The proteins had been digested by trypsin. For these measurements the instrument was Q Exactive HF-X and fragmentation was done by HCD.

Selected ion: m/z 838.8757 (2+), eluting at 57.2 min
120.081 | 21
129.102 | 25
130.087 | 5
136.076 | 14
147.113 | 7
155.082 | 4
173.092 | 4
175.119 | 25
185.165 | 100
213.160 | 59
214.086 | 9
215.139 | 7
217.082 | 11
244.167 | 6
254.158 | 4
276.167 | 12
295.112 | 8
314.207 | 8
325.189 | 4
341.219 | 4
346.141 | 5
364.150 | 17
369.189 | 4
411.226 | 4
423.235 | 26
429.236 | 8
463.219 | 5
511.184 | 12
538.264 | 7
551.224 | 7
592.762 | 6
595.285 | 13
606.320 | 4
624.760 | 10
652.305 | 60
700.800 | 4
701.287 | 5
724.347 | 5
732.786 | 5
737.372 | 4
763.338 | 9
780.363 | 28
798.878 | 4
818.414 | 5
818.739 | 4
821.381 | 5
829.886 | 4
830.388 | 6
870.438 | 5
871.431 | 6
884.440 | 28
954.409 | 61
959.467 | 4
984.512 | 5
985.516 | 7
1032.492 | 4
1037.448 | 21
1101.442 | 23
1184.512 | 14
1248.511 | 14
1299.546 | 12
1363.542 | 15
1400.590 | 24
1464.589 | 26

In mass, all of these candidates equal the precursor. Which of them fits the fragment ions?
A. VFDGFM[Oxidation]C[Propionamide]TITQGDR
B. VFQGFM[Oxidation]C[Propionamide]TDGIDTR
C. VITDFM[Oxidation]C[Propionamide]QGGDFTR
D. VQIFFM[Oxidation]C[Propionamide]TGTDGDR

C

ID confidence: strong, 90%
Peak labels: 185.17 a2 | 954.41 y8 | 652.31 y6 | 213.16 b2 | 780.36 y7 | 1464.59 y12 | 423.24 y3 | 175.12 y1 | 1400.59 y12-CH4SO | 1101.44 y9 | 1037.45 y9-CH4SO | 120.08 Imm-F | 364.15 int TDF | 1363.54 y11 | 1248.51 y10 | 1184.51 y10-CH4SO | 595.29 y5 | 1299.55 y11-CH4SO | 511.18 int TDFM[Oxidation] | 276.17 y2 | 217.08 int TD | 624.76 y10^2 | 763.34 y7-NH3 | 314.21 b3 | 295.11 int FM[Oxidation] | 429.24 b4 | 538.26 y4 | 551.22 y9^2 | 215.14 int IT | 592.76 y10-CH4SO^2 | 346.14 int TDF-H2O | 411.23 b4-H2O